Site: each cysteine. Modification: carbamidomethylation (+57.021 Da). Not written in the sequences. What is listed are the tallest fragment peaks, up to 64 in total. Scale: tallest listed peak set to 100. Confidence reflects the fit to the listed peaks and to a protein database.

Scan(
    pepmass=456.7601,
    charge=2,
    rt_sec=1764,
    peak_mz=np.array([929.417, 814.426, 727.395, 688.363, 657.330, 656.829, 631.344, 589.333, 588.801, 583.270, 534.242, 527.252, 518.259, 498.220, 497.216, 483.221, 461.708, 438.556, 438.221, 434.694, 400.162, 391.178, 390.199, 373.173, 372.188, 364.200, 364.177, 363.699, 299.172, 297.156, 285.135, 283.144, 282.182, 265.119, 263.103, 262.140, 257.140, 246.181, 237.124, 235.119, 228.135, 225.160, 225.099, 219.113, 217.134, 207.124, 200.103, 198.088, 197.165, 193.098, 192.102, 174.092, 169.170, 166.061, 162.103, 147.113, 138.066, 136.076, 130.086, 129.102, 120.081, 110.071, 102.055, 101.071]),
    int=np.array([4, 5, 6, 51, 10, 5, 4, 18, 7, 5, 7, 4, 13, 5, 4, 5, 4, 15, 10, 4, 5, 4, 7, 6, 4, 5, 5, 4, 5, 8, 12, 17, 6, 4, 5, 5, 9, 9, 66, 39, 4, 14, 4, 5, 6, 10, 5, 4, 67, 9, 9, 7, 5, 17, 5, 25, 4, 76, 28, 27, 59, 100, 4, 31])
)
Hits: {"[Delta:H(2)C(2)]-VVGLGAQDK": "very likely"}
Calculated monoisotopic mass: 911.5076 Da | Explained intensity: 32% | Bonds covered: 6 of 8 | Order not shown by the fragments: V1-V2, G5-A6
Marked peaks:
mz,ion
147.113,y1
262.140,y2
390.199,y3
518.259,y5
631.344,y6
688.363,y7
225.160,b2
282.182,b3
129.102,y1-H2O
130.086,y1-NH3
372.188,y3-H2O
373.173,y3-NH3
197.165,a2
228.135,internal GLG
299.172,internal GLGA
101.071,Q immonium

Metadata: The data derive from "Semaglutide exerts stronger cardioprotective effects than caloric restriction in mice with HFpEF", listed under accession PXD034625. Sample origin: Mus musculus. Protease used: trypsin. MS/MS fragmentation: HCD.